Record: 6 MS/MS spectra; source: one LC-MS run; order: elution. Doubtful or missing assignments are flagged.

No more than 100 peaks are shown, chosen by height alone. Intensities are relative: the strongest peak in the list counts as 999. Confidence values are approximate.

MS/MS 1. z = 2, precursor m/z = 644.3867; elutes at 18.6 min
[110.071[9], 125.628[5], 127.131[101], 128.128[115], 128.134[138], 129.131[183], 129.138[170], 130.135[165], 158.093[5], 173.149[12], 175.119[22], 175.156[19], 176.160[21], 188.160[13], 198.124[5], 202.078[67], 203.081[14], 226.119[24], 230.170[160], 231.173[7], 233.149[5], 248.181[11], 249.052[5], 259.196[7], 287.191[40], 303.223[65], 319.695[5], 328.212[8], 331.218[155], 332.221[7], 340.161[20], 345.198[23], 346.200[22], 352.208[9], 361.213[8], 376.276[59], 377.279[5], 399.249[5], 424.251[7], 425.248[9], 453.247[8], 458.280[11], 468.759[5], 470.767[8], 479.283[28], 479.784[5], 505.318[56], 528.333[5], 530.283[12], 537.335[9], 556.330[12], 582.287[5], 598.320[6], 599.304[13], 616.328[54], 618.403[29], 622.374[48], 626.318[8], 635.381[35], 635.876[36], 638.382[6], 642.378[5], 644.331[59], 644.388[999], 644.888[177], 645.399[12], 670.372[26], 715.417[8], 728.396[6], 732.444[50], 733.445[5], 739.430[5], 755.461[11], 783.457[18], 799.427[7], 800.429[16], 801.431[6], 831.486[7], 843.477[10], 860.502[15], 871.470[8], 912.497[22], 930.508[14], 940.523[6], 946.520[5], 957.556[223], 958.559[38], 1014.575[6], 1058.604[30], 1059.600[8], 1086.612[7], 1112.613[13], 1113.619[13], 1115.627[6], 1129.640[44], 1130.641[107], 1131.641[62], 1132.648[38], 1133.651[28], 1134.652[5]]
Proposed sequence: (tmt)-TPQNIEK(tmt), probable, 90%
Mods: a TMT 6/10/11-plex tag on the N-terminus and a TMT 6/10/11-plex tag on K7
Molecular formula: C51[13C]8H100N12[15N]2O17
Calculated mass: 1286.7600 Da
Precursor error: -0.9 ppm
Matched intensity: 76%
Order taken from the database: none
Fragment annotation:
127.13  reporter ion
128.13  reporter ion
128.13  reporter ion
129.13  reporter ion
129.14  reporter ion
130.14  reporter ion
198.12  int PQ-CO
226.12  int PQ
230.17  whole tag
231.17  whole tag 13C
303.22  a(1)
331.22  b(1)
332.22  b(1) 13C
340.16  int PQN
376.28  y(1)
377.28  y(1) 13C
453.25  int PQNI
470.77  y(6)-NH3++
479.28  y(6)++
479.78  y(6)++ 13C
505.32  y(2)
528.33  a(3)
556.33  b(3)
582.29  int PQNIE
618.40  y(3)
635.38  precursor-H2O++
635.88  precursor-NH3++
642.38  a(4)
644.39  precursor++
644.89  precursor++ 13C
670.37  b(4)
715.42  y(4)-NH3
732.44  y(4)
733.45  y(4) 13C
755.46  a(5)
783.46  b(5)
843.48  y(5)-NH3
860.50  y(5)
912.50  b(6)
940.52  y(6)-NH3
957.56  y(6)
958.56  y(6) 13C

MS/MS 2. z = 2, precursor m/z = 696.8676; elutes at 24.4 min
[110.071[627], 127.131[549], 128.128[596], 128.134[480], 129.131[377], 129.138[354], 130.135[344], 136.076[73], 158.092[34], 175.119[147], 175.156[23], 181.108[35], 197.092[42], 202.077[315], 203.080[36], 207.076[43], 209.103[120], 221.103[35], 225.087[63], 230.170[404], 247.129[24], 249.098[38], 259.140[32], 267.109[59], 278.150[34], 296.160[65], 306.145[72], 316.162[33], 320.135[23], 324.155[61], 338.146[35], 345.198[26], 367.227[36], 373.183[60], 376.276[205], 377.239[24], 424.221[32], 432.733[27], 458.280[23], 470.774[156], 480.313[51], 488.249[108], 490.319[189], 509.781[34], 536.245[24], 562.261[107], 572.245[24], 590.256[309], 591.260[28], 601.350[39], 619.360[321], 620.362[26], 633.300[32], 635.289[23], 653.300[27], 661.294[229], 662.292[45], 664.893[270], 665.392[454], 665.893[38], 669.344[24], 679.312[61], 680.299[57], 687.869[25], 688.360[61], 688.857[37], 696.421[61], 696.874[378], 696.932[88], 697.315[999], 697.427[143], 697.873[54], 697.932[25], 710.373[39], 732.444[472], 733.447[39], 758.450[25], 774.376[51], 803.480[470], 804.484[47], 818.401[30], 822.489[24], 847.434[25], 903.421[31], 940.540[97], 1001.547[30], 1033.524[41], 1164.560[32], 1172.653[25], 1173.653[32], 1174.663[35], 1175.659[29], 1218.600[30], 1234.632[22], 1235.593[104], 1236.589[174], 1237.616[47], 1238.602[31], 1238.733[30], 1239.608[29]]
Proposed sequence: no reliable match

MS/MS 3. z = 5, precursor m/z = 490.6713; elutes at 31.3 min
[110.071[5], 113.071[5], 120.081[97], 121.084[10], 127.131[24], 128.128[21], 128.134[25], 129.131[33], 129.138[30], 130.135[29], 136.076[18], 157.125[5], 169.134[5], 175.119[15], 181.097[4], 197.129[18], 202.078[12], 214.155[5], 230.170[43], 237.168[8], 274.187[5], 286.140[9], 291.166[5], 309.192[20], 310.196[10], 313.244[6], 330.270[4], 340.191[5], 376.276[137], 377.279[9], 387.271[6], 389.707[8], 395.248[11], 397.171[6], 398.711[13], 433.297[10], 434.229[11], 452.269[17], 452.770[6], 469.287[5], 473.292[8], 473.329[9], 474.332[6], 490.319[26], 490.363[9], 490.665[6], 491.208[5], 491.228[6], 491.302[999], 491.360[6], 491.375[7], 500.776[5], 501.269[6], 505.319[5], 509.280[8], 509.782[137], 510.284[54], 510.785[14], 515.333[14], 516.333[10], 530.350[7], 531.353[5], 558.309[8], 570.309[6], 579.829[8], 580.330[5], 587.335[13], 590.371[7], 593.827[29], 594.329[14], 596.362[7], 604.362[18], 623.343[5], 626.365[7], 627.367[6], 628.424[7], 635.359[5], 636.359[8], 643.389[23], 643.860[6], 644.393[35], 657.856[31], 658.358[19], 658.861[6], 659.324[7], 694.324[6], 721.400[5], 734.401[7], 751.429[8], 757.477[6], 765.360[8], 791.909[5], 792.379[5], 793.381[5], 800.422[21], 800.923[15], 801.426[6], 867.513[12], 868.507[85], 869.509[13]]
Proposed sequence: (tmt)-SDK(tmt)NDPAQIGDVFNNK(tmt), secure, 98%
Mods: a TMT 6/10/11-plex tag on the N-terminus, a TMT 6/10/11-plex tag on K3 and a TMT 6/10/11-plex tag on K16
Molecular formula: C98[13C]12H176N25[15N]3O34
Calculated mass: 2448.3217 Da
Precursor error: -0.7 ppm
Matched intensity: 36%
From protein: Lipocalin-like domain-containing protein (EU348_02635, A0A411DIG0)
Order taken from the database: S1-K3, I9-D11
Fragment annotation:
120.08  imm(F)
121.08  imm(F) 13C
127.13  reporter ion
128.13  reporter ion
128.13  reporter ion
129.13  reporter ion
129.14  reporter ion
130.14  reporter ion
230.17  whole tag
286.14  int IGD
376.28  y(1)
377.28  y(1) 13C
395.25  b(3)++
452.27  b(4)++
452.77  b(4)++ 13C
473.29  y(2)-NH3
500.78  b(5)-H2O++
501.27  b(5)-NH3++
509.78  b(5)++
510.28  b(5)++ 13C
510.79  b(5)++ 13C2
558.31  b(6)++
587.34  y(3)-NH3
593.83  b(7)++
594.33  b(7)++ 13C
604.36  y(3)
623.34  y(9)-H2O++
657.86  b(8)++
658.36  b(8)++ 13C
658.86  b(8)++ 13C2
734.40  y(4)-NH3
751.43  y(4)
791.91  b(11)-NH3++
800.42  b(11)++
800.92  b(11)++ 13C
801.43  b(11)++ 13C2

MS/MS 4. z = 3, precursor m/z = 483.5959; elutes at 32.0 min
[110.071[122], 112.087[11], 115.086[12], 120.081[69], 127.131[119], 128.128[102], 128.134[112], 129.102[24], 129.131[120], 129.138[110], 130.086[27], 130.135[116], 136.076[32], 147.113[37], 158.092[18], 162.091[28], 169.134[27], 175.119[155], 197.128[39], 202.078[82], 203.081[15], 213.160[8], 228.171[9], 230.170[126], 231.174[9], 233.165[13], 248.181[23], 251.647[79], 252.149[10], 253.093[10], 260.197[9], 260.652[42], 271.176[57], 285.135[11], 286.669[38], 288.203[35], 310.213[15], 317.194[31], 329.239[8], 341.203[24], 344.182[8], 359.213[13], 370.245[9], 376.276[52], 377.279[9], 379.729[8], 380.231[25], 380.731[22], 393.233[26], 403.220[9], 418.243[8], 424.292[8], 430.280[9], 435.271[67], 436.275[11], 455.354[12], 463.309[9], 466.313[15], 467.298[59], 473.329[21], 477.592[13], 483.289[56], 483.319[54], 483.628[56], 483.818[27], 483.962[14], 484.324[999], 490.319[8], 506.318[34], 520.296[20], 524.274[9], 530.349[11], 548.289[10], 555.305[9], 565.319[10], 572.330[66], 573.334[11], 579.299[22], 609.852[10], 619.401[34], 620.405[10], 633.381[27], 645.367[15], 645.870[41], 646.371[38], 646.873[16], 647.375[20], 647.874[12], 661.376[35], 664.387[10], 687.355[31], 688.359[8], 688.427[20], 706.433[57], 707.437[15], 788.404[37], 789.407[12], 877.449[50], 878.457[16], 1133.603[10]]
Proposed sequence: not identified

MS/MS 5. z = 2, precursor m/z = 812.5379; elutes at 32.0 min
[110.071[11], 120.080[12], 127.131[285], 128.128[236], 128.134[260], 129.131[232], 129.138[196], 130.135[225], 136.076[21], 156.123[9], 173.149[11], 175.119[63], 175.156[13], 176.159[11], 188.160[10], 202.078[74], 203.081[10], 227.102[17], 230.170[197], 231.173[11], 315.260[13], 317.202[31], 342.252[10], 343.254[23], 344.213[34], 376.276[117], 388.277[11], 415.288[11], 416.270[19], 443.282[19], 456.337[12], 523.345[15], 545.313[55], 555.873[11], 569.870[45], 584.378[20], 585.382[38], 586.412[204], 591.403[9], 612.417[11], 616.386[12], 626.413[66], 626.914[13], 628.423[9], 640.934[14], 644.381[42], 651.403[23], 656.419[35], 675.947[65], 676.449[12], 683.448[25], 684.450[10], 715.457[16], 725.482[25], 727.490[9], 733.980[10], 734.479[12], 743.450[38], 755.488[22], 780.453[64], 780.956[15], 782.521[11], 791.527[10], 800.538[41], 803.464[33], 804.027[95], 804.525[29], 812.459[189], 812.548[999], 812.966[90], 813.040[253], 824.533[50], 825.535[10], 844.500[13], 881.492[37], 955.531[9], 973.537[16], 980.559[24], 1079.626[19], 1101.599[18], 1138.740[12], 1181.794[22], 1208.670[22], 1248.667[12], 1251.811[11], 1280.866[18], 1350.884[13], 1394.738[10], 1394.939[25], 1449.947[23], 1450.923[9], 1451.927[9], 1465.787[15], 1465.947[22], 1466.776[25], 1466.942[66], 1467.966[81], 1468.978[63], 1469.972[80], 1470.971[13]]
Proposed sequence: (tmt)-NVK(tmt)PLQLVVR, probable, 95%
Mods: a TMT 6/10/11-plex tag on the N-terminus and a TMT 6/10/11-plex tag on K3
Molecular formula: C69[13C]8H136N18[15N]2O17
Calculated mass: 1623.0601 Da
Precursor error: +0.7 ppm
Matched intensity: 42%
From protein: Peptidase S9 (AOB46_06950, A0A0N0IX46)
Order taken from the database: L5-Q6
Fragment annotation:
127.13  reporter ion
128.13  reporter ion
128.13  reporter ion
129.13  reporter ion
129.14  reporter ion
130.14  reporter ion
175.12  y(1)
230.17  whole tag
231.17  whole tag 13C
344.21  b(1)
415.29  a(2)
443.28  b(2)
569.87  b(6)++
591.40  y(8)++
626.41  b(7)++
626.91  b(7)++ 13C
640.93  y(9)++
675.95  b(8)++
676.45  b(8)++ 13C
725.48  b(9)++
727.49  y(6)
782.52  b(3)-H2O
800.54  b(3)
804.03  precursor-NH3++
804.53  precursor-NH3++ 13C
824.53  y(7)
825.54  y(7) 13C
1138.74  b(6)
1181.79  y(8)
1251.81  b(7)
1280.87  y(9)
1350.88  b(8)
1449.95  b(9)

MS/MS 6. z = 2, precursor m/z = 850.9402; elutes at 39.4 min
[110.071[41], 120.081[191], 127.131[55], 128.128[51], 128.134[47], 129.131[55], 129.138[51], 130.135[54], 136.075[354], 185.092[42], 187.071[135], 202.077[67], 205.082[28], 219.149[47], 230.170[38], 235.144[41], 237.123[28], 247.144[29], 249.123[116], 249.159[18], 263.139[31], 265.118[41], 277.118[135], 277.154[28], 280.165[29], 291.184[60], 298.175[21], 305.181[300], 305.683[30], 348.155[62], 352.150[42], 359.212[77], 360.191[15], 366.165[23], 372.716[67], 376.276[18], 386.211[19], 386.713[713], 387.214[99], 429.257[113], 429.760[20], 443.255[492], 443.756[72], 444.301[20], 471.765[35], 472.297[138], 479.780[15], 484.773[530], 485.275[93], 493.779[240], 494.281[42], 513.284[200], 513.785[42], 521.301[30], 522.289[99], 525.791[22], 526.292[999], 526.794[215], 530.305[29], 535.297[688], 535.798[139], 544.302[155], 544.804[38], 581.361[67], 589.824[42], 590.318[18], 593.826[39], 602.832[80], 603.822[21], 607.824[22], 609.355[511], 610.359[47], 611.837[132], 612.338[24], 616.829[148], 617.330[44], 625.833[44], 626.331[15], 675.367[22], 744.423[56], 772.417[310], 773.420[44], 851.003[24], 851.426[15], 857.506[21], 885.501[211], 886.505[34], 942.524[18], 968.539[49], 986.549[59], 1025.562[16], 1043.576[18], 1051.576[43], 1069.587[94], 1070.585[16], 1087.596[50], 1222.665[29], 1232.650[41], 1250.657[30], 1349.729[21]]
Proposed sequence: (tmt)-ELHYLTTYVFEG, secure, 99%
Mods: a TMT 6/10/11-plex tag on the N-terminus
Molecular formula: C78[13C]4H118N15[15N]O23
Calculated mass: 1699.8660 Da
Precursor error: -0.1 ppm
Matched intensity: 57%
From protein: Lipopolysaccharide export system ATP-binding protein LptB (lptB, A0A411DJI5)
Order taken from the database: E11-G12
Fragment annotation:
110.07  imm(H)
120.08  imm(F)
127.13  reporter ion
128.13  reporter ion
128.13  reporter ion
129.13  reporter ion
129.14  reporter ion
130.14  reporter ion
136.08  imm(Y)
187.07  y(2)-H2O
205.08  y(2)
219.15  int VF-CO
230.17  whole tag
235.14  int YV-CO
237.12  int TY-CO
247.14  int VF
249.12  int FE-CO
249.16  int YL-CO
263.14  int YV
265.12  int TY
277.12  int FE
277.15  int YL
348.16  int TTY-H2O
352.15  y(3)
359.21  b(1)
366.17  int TTY
444.30  a(2)
472.30  b(2)
484.77  b(6)-H2O++
485.28  b(6)-H2O++ 13C
493.78  b(6)++
494.28  b(6)++ 13C
535.30  b(7)-H2O++
535.80  b(7)-H2O++ 13C
544.30  b(7)++
544.80  b(7)++ 13C
581.36  a(3)
609.36  b(3)
610.36  b(3) 13C
616.83  b(8)-H2O++
617.33  b(8)-H2O++ 13C
625.83  b(8)++
626.33  b(8)++ 13C
675.37  b(9)++
744.42  a(4)
772.42  b(4)
773.42  b(4) 13C
857.51  a(5)
885.50  b(5)
886.51  b(5) 13C
968.54  b(6)-H2O
986.55  b(6)
1069.59  b(7)-H2O
1070.59  b(7)-H2O 13C
1087.60  b(7)
1222.67  a(8)
1232.65  b(8)-H2O
1250.66  b(8)
1349.73  b(9)

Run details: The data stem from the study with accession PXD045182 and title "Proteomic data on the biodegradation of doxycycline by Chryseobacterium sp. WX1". Material from Chryseobacterium sp. P567 was analysed. A doxycycline-degrading bacterium, Chryseobacterium sp. WX1, was studied to understand the molecular basis of doxycycline degradation. Cells were grown in triplicate in degradation medium with or without doxycycline (50 mg/L) for 24 h, and proteomes were compared by TMT-labelled quantitative proteomics, with the pooled TMT sample fractionated into 14 runs. Sample conditions: strain: WX1; material: cells; time: 24 h; medium: doxycycline degradation medium. The digesting enzyme was trypsin. Acquired on Orbitrap Exploris 480 with HCD.